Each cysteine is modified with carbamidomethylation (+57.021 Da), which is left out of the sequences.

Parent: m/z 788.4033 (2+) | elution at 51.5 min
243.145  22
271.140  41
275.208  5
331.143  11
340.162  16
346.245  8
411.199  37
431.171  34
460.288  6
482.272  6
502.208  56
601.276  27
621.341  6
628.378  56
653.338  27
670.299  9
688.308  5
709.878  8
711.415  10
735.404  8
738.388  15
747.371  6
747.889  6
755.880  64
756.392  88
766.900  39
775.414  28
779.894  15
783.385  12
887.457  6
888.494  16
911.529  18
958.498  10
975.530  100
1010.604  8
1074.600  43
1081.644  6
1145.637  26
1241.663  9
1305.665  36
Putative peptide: [+43.0058]-GGICAVSLM[+15.9949]PANAKK
Est. probability: 45%
Other candidates: [+43.0058]-GGICAVSIM[+15.9949]PANAKK (confidence 45%)
Identified fragments (first sequence):
| m/z | ion |
|---|---|
| 243.15 | a3 |
| 271.14 | b3 |
| 275.21 | y2 |
| 331.14 | internal-GIC |
| 346.25 | y3 |
| 431.17 | b4 |
| 460.29 | y4 |
| 482.27 | internal-PANAK |
| 502.21 | b5 |
| 601.28 | b6 |
| 621.34 | y12-CH4SO^2 |
| 628.38 | y6 |
| 653.34 | y12^2 |
| 670.30 | b7-H2O |
| 688.31 | b7 |
| 709.88 | y13^2 |
| 711.42 | y7-CH4SO |
| 738.39 | y14^2 |
| 775.41 | y7 |
| 779.89 | p-NH3^2 |
| 783.39 | b8-H2O |
| 888.49 | y8 |
| 911.53 | y9-CH4SO |
| 958.50 | y9-NH3 |
| 975.53 | y9 |
| 1010.60 | y10-CH4SO |
| 1074.60 | y10 |
| 1081.64 | y11-CH4SO |
| 1145.64 | y11 |
| 1241.66 | y12-CH4SO |
| 1305.67 | y12 |

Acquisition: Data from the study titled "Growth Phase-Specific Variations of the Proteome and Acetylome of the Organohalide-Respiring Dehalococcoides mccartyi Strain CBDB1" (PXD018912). Source species: Dehalococcoides mccartyi CBDB1. Conditions of this sample: strain: CBDB1; material: cells; medium: carbonate-buffered synthetic medium with acetate, hydrogen and 1,2,3-trichlorobenzene. The proteins were cleaved with trypsin.